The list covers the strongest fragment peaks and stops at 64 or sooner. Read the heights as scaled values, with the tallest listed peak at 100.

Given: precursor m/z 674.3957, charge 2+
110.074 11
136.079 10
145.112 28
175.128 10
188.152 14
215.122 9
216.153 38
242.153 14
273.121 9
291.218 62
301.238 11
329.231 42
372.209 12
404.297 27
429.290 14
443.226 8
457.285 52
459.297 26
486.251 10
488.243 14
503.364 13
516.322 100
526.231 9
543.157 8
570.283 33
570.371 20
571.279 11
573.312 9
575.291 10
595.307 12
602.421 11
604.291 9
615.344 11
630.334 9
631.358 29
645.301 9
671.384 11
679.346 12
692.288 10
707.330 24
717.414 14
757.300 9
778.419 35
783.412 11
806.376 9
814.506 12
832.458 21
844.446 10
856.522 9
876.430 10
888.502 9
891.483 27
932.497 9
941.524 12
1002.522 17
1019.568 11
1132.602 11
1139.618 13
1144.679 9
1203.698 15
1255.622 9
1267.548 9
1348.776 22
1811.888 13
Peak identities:
  291.218 y1 +K(itraq4)
  459.297 y3 +PA
  516.322 y4 +G
  631.358 y5 +D
  778.419 y6 +F
  1019.568 y8 +QL
  329.231 b2 +(itraq4)-AI
  457.285 b3 +Q
  570.371 b4 +L
  832.458 b6 +FD
  1002.522 y8-NH3
  188.152 a1
  301.238 a2
  429.290 a3
Candidate sequences:
* (itraq4)-AIQLFDGPAK(itraq4) (confidence 0.99)
Modifications: an iTRAQ 4-plex tag on the N-terminus and an iTRAQ 4-plex tag on K10
Calculated mass: 1346.7802 Da
Share of listed intensity explained: 41%
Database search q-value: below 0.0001
Source protein: Ribulose bisphosphate carboxylase (DN052_15030, A0A2W1KBX3)
Location: 132-141
Neutral mass: 1346.777 Da
Residues whose order the peaks leave open: A1-I2, P8-A9

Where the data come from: The biological material was derived from Acidithiobacillus ferrooxidans ATCC 53993. Experimental condition: strain: ATCC 53993; material: cells; itraq mix: control (114), adapted to 100 mM CdSO4 (115), 60 min shock in 75 mM CdSO4 (116). Protein cleavage by trypsin. MS instrument: TripleTOF 5600.